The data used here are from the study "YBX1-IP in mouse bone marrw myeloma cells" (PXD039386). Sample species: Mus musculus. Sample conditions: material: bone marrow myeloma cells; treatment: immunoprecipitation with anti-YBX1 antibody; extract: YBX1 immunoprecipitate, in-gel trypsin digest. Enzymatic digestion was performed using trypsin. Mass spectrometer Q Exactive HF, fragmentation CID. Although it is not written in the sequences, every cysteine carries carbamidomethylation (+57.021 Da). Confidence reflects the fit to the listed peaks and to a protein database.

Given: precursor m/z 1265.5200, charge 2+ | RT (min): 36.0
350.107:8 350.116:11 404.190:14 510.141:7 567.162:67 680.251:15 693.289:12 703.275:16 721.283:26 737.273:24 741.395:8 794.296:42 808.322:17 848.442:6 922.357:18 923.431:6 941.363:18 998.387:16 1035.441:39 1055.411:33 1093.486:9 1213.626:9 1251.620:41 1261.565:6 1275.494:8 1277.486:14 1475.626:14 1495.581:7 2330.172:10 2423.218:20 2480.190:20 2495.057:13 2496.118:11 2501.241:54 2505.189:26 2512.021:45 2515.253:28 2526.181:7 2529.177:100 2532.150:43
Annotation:
  350.116 y3 +GCN
  510.141 y4 +C
  567.162 y5 +G
  680.251 y6 +L
  737.273 y7 +G
  794.296 y8 +G
  941.363 y9 +F
  998.387 y10 +G
  1055.411 y11 +G
  1275.494 y13 +GY
  1495.581 y15 +GY
  721.283 b6
  808.322 b7 +S
  922.357 b9 +GG
  1035.441 b10 +L
  1475.626 b14
  703.275 b6-H2O
  693.289 a6
Proposed sequence: SYYSGYSGGLGYGYGGFGGLGCGCN - 0.99
Modifications: only the fixed ones; Chemical formula: C111H148N28O37S2; Monoisotopic mass: 2529.0002 Da; Intensity explained: 44%; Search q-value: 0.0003; Source protein: Keratin-associated protein 16-3 (Krtap16-3, Q8C1I6); Species: Mus musculus; Measured neutral mass: 2529.025 Da; Order taken from the database: S1-Y6, G11-Y12, G13-Y14, G23-N25